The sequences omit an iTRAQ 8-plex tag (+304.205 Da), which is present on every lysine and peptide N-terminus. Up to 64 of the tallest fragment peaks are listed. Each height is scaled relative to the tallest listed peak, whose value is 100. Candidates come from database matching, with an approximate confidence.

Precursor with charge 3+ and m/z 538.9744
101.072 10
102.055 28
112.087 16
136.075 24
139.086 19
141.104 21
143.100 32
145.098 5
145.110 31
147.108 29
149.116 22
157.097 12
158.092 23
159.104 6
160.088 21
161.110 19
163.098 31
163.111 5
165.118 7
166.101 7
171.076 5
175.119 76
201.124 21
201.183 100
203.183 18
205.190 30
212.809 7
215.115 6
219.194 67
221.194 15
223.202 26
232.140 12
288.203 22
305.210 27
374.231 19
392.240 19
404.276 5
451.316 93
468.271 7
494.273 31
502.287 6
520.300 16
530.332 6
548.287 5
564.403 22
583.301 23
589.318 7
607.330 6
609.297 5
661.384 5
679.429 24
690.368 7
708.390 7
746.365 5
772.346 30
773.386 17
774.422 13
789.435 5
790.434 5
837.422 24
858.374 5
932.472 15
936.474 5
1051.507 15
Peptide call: SQSTEVDIK
How sure: 99%
Other possibilities: none
Modified residues: only the fixed ones
Monoisotopic mass: 1613.9086 Da
Order taken from the database: none
Fragment annotation: [(101.072, "immonium Q"), (102.055, "immonium E"), (305.210, "intact tag"), (392.240, "b1"), (451.316, "y1"), (502.287, "b2-H2O"), (520.300, "b2"), (564.403, "y2"), (589.318, "b3-H2O"), (607.330, "b3"), (679.429, "y3"), (690.368, "b4-H2O"), (708.390, "b4"), (837.422, "b5"), (1051.507, "b7")]

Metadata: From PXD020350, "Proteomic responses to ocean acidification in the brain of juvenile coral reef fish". The specimen is from Acanthochromis polyacanthus. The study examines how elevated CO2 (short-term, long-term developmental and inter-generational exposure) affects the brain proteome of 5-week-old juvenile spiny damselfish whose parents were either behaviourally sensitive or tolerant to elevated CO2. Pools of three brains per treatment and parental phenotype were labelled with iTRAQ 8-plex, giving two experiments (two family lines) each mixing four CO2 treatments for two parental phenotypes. Sample details: material: whole brain; time: juvenile, 5 weeks old; extract: protein, tryptic peptides, SCX fractionated; mixed channels: control and elevated CO2 (short-term, long-term, inter-generational) for sensitive and tolerant parental phenotypes. Digest: trypsin. The measurements were made on Q Exactive HF.